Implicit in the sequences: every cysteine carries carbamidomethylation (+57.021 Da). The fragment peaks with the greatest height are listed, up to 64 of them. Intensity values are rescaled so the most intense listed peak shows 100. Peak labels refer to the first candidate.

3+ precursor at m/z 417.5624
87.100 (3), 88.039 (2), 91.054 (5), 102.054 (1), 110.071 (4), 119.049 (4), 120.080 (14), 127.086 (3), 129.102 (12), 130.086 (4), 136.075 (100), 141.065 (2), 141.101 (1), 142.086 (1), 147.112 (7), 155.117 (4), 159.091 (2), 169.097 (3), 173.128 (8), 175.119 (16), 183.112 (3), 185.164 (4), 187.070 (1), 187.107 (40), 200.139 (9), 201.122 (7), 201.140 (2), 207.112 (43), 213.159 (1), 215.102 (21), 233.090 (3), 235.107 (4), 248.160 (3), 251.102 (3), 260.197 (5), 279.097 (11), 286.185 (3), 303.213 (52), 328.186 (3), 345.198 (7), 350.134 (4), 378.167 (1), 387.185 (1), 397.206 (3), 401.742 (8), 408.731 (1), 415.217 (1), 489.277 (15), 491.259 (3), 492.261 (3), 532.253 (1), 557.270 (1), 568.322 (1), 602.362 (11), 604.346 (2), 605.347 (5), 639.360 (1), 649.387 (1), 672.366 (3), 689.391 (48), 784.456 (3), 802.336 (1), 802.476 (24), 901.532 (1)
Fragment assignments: y1 (175.119) | y2 (303.213) | y4 (489.277) | y5 (602.362) | y6 (689.391) | y6^2+ (345.198) | y7 (802.476) | y7^2+ (401.742) | b2 (235.107) | b3 (350.134) | y2-17 (286.185) | y6-17 (672.366) | a2 (207.112) | internal-LS-28 (173.128) | internal-LS-18 (183.112) | internal-VL-28 (185.164) | internal-AD (187.070) | internal-DV-28 (187.107) | internal-LS (201.122) | internal-VL (213.159) | internal-DV (215.102) | internal-YD-28 (251.102) | internal-YD (279.097) | internal-DVL (328.186) | internal-YDV (378.167) | internal-SIAD (387.185) | internal-DVLS (415.217) | imm(D) (88.039) | imm(Y) (136.075)
Rank 1: AYDVLSIADKR (99%)
Precursor mass error: -1.0 ppm | Explained intensity: 78% | Bonds covered: 8 of 10 | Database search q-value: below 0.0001 | Source protein: J domain-containing protein (MEDL_1319, A0A8S3PPS7) | Residues: 99-109 | Precursor neutral mass: 1249.665 Da | Residues the ladder does not order: A1-Y2, A8-D9

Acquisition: Source species: Mytilus edulis. Experimental condition: material: digestive gland mitochondria; extract: phosphoprotein enrichment; treatment: normoxic control. Digestion was done with trypsin. Instrument for these spectra: Q Exactive.